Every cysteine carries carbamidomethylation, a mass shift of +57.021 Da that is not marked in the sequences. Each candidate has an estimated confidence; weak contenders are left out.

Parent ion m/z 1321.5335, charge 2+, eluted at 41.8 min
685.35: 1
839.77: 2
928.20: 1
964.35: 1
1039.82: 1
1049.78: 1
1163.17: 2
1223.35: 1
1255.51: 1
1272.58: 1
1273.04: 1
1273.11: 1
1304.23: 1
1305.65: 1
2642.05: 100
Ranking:
1. LGNREDPLPQDS[Phospho]FEGVDEDEWD - 60%
2. another sequence or form - 40%
Measured neutral mass: 2641.052 Da
Peak annotations:
  964.35 y8
  2642.05 p

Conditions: Species of origin: Homo sapiens. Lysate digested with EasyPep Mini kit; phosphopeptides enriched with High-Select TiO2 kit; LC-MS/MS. Conditions of this sample: strain: HEK293T; material: cell lysate; extract: TiO2 phosphopeptide enrichment. Enzyme used for proteolysis: trypsin.